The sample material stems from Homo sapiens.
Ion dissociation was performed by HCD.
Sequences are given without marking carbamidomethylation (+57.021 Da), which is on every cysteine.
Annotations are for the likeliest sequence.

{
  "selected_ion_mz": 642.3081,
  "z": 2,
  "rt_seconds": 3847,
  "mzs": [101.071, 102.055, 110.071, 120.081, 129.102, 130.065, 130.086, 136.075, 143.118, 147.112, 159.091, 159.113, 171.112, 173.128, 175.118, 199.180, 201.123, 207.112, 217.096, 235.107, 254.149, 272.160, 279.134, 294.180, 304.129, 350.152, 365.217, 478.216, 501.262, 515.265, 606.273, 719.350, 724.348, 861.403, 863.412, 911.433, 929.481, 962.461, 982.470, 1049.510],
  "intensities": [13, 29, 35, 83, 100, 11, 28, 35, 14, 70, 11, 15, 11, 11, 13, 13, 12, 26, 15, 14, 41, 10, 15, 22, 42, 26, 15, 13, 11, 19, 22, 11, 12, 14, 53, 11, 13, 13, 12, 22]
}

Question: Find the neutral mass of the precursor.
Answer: First m/z − 1.00728, then × 2: 1282.602 Da.

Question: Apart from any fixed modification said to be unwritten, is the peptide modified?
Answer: No, nothing to report.

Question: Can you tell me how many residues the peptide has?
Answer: It contains 13 residues.

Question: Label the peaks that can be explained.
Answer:
  102.055 imm. E
  120.081 imm. F
  129.102 y1-H2O
  130.086 y1-NH3
  143.118 int LG-CO
  147.112 y1
  171.112 int LG
  173.128 int SL-CO
  201.123 int SL
  207.112 a2
  217.096 b2-H2O
  235.107 b2
  304.129 b3-H2O
  478.216 y4
  606.273 y6
  719.350 y7
  863.412 y9
  962.461 y10
  1049.510 y11

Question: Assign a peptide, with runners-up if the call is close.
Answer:
1) FSSVGSLGADESK (near certain)

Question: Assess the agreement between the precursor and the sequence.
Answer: The calculated m/z is 642.3093, so the error is -1.9 ppm.

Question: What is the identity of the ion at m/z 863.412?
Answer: The peak at m/z 863.412 is y9: the last 9 residues (GSLGADESK), charge 1+.

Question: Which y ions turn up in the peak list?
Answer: y1, y4, y6, y7, y9, y10 and y11.